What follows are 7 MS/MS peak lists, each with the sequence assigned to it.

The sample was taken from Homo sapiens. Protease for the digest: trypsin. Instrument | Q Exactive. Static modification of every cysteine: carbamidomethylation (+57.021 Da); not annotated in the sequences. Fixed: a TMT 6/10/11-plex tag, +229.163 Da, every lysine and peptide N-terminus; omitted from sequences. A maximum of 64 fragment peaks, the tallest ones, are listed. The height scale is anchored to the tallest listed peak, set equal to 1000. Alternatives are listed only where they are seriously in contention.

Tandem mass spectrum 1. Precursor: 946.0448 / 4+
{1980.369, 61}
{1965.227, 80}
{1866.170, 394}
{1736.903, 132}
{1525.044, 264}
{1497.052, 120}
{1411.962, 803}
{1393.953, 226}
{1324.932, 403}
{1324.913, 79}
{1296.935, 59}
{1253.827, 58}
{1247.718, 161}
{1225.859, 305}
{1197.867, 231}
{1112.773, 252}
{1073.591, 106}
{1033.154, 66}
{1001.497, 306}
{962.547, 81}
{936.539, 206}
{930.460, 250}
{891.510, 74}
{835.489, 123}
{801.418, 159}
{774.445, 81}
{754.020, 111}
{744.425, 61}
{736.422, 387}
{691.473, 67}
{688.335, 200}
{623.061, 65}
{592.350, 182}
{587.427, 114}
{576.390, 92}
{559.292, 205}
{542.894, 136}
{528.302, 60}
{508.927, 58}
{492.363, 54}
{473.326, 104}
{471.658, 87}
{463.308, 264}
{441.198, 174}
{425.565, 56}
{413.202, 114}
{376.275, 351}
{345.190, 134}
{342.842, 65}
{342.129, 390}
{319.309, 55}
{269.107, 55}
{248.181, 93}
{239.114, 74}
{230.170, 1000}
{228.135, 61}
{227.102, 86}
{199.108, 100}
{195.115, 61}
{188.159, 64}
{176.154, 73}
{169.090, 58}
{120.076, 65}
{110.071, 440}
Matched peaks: y1 +K = 376.275 | y2 +S = 463.308 | y3 +L = 576.390 | y4 +C = 736.422 | y5 +V = 835.489 | y6 +T = 936.539 | y7 +H = 1073.591 | b1 +K = 587.427 | b4 +KPA = 1112.773 | b5 +L = 1225.859 | b6 +V = 1324.932 | b7 +S = 1411.962 | b8 +I = 1525.044 | b11 +PED = 1866.170 | b12 +V = 1965.227 | y7-H2O++ = 528.302 | b7-H2O = 1393.953 | b8-H2O++ = 754.020 | a5 = 1197.867 | a6 = 1296.935 | a8 = 1497.052 | internal-PE-CO = 199.108 | internal-PE = 227.102 | internal-VQ = 228.135 | internal-HT = 239.114 | internal-MH = 269.107 | internal-PED = 342.129 | internal-PEDV = 441.198 | imm(H) = 110.071 | tag ion = 230.170
Candidates, best first:
1) KKPALVSIPEDVVQAEAGGMHTVCLSK (almost certain)

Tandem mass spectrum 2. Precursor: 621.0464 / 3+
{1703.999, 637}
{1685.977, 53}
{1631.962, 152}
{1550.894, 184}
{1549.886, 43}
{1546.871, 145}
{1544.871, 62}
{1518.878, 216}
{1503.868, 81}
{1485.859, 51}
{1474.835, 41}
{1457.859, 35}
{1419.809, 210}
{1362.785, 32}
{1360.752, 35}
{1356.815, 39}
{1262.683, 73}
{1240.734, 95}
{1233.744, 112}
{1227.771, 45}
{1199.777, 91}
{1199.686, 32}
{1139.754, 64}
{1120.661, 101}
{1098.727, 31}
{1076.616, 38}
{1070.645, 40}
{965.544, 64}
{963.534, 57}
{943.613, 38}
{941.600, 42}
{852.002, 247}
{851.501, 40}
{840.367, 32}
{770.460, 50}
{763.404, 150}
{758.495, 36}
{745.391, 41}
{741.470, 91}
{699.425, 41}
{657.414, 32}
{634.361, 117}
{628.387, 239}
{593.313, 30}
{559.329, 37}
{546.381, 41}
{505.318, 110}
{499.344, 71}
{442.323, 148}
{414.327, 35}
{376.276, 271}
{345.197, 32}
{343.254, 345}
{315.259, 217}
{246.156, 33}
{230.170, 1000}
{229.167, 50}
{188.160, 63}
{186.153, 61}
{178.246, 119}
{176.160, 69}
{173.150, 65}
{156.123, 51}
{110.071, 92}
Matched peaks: y1 +K = 376.276 | y2 +E = 505.318 | y3 +E = 634.361 | y4 +E = 763.404 | y5 +K = 1120.661 | y6 +I = 1233.744 | y7 +E = 1362.785 | y8 +G = 1419.809 | y9 +V = 1518.878 | b1 +L = 343.254 | b2 +V = 442.323 | b3 +G = 499.344 | b4 +E = 628.387 | b5 +I = 741.470 | b6 +K = 1098.727 | b7 +E = 1227.771 | b8 +E = 1356.815 | b9 +E = 1485.859 | y4-H2O = 745.391 | a1 = 315.259 | a2 = 414.327 | a7 = 1199.777 | a9 = 1457.859 | internal-GEIK = 657.414 | tag ion = 230.170
Candidates, best first:
1) LVGEIKEEEK (almost certain)

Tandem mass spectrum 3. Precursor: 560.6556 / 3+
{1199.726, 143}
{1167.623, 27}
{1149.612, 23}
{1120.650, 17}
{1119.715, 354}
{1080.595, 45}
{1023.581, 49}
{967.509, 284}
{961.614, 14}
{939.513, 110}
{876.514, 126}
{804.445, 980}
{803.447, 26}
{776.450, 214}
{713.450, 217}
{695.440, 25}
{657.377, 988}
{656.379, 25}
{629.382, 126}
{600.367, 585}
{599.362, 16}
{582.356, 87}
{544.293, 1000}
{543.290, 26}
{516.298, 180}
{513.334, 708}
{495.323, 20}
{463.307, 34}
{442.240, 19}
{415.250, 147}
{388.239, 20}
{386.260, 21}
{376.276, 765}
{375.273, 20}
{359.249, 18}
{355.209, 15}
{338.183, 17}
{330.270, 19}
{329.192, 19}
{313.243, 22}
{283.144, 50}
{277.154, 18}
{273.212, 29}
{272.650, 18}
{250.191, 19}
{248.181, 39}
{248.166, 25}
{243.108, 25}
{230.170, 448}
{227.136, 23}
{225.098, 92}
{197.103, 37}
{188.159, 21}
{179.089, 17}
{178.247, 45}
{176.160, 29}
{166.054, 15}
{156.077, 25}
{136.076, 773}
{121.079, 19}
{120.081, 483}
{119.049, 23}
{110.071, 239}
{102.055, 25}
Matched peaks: y1 +K = 376.276 | y2 +H = 513.334 | y3 +S = 600.367 | y4 +L = 713.450 | y5 +Y = 876.514 | y6 +F = 1023.581 | b2 +AN = 415.250 | b3 +E = 544.293 | b4 +L = 657.377 | b5 +F = 804.445 | b6 +Y = 967.509 | b7 +L = 1080.595 | b8 +S = 1167.623 | y1-NH3 = 359.249 | y2-H2O = 495.323 | y3-H2O = 582.356 | y4-H2O = 695.440 | b8-H2O = 1149.612 | a1 = 273.212 | a3 = 516.298 | a4 = 629.382 | a5 = 776.450 | a6 = 939.513 | internal-SH-CO = 197.103 | internal-SH = 225.098 | internal-YL = 277.154 | internal-LSH = 338.183 | imm(E) = 102.055 | imm(H) = 110.071 | imm(F) = 120.081 | imm(Y) = 136.076 | tag ion = 230.170
Candidates, best first:
1) ANELFYLSHK (almost certain)

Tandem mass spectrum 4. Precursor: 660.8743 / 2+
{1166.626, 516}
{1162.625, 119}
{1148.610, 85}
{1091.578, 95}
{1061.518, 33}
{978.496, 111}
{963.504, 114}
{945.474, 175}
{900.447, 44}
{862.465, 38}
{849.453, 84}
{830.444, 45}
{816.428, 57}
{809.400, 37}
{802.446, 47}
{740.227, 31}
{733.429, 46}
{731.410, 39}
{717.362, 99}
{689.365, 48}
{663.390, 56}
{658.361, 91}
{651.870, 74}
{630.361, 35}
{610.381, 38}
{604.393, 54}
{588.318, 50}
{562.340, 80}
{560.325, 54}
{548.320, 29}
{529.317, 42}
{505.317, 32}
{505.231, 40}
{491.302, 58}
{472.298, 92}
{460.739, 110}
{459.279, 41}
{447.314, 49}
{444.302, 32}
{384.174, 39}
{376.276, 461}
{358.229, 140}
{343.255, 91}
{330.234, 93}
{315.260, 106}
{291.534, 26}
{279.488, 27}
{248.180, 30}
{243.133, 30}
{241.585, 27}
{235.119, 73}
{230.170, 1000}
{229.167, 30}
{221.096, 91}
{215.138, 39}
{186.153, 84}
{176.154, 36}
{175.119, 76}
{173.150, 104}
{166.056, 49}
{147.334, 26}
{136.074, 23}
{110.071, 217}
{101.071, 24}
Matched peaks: y1 +K = 376.276 | y2 +E = 505.317 | y3 +G = 562.340 | y4 +T = 663.390 | y6 +GE = 849.453 | y7 +E = 978.496 | b1 +I = 343.255 | b2 +E = 472.298 | b3 +G = 529.317 | b4 +E = 658.361 | b6 +TG = 816.428 | b7 +E = 945.474 | a1 = 315.260 | a2 = 444.302 | precursor-H2O++ = 651.870 | tag ion = 230.170
Candidates, best first:
1) IEGETGEK (almost certain)

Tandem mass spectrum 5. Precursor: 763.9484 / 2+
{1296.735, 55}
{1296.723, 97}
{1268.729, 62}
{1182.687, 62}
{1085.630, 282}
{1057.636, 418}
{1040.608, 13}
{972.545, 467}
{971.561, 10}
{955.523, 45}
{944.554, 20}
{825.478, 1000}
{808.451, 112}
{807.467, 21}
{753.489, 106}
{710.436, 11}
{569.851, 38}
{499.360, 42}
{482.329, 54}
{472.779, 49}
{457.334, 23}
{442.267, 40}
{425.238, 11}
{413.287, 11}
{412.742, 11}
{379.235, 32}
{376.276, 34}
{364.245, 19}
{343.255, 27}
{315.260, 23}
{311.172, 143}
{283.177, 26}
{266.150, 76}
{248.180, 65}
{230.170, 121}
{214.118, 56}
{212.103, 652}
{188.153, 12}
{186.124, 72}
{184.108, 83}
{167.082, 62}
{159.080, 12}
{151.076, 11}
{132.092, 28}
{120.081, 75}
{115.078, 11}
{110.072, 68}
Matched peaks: y4 = 442.267 | b1 +I = 343.255 | b2 +R = 499.360 | b5 +PND = 825.478 | b6 +F = 972.545 | b7 +I = 1085.630 | b8 +P = 1182.687 | b9 +N = 1296.723 | y4-NH3 = 425.238 | b2-NH3 = 482.329 | b5-H2O = 807.467 | b5-NH3 = 808.451 | b6-NH3 = 955.523 | a1 = 315.260 | a6 = 944.554 | a7 = 1057.636 | a9 = 1268.729 | internal-PN-CO = 184.108 | internal-NV-CO = 186.124 | internal-PN = 212.103 | internal-NV = 214.118 | internal-PNV = 311.172 | imm(F) = 120.081 | tag ion = 230.170
Candidates, best first:
1) IRPNDFIPNVI (almost certain)

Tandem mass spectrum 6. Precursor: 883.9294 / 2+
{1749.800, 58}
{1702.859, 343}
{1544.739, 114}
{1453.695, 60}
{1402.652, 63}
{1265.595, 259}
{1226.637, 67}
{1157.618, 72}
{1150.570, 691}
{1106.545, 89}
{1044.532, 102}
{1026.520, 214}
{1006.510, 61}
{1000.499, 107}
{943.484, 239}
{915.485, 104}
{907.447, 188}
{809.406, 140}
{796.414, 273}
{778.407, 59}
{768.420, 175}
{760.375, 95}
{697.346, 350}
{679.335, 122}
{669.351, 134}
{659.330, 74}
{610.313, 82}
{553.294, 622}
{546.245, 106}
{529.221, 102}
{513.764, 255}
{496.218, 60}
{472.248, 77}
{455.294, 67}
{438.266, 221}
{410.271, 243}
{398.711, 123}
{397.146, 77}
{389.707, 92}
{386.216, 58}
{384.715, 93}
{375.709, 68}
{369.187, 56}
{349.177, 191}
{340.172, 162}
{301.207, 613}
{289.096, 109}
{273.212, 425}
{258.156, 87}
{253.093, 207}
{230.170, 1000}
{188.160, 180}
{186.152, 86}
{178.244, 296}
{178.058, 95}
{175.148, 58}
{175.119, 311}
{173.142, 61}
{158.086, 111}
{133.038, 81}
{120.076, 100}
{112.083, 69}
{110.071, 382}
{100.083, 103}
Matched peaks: y1 +R = 175.119 | b1 +A = 301.207 | b2 +H = 438.266 | b3 +D = 553.294 | b4 +G = 610.313 | b5 +S = 697.346 | b6 +V = 796.414 | b6++ = 398.711 | b7 +F = 943.484 | b7++ = 472.248 | b8 +T = 1044.532 | b9 +L = 1157.618 | b10++ +C = 659.330 | y2-CH4SO = 258.156 | y3-CH4SO = 386.216 | y4-CH4SO = 546.245 | y6-CH4SO = 760.375 | y7-CH4SO = 907.447 | y8-CH4SO = 1006.510 | y10-CH4SO = 1150.570 | y11-CH4SO = 1265.595 | y12-CH4SO = 1402.652 | b5-H2O = 679.335 | b6-H2O = 778.407 | b6-H2O++ = 389.707 | b8-H2O = 1026.520 | b8-H2O++ = 513.764 | a1 = 273.212 | a2 = 410.271 | a5 = 669.351 | a6 = 768.420 | a7 = 915.485 | internal-HD = 253.093 | internal-CQ = 289.096 | internal-HDGS = 397.146 | imm(H) = 110.071 | tag ion = 230.170
Candidates, best first:
1) AHDGSVFTLCQM(ox)R (almost certain)

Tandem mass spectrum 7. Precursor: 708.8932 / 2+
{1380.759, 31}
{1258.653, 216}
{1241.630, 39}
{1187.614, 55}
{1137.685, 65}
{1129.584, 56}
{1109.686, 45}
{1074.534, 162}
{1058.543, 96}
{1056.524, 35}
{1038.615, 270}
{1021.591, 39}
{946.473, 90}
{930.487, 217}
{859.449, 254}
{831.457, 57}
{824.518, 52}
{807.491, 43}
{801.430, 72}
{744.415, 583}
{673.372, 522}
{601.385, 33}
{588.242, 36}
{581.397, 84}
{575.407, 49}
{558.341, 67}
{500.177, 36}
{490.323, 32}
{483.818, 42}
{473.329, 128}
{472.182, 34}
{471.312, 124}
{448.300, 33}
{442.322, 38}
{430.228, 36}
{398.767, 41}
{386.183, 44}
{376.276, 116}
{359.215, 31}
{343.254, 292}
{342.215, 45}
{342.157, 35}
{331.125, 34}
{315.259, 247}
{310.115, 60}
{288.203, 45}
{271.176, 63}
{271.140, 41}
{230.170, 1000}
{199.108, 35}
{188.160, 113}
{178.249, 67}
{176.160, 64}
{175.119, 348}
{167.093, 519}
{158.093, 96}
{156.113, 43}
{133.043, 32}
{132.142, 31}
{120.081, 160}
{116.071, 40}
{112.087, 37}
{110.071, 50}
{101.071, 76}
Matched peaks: y1 +R = 175.119 | y2 +L = 288.203 | y6 = 744.415 | y7++ +D = 430.228 | y8 +S = 946.473 | y9 +Q = 1074.534 | b1 +I = 343.254 | b2 +Q = 471.312 | b3 +S = 558.341 | b4 +D = 673.372 | b5 +W = 859.449 | b6 +A = 930.487 | b7 +Q = 1058.543 | b8 +A = 1129.584 | y1-NH3 = 158.093 | y2-NH3 = 271.176 | y3-NH3 = 342.215 | y9-H2O = 1056.524 | a1 = 315.259 | a5 = 831.457 | internal-AQA = 271.140 | internal-QSD = 331.125 | internal-WAQ = 386.183 | imm(Q) = 101.071 | imm(R-NH3) = 112.087 | tag ion = 230.170
Candidates, best first:
1) IQSDWAQALR (almost certain)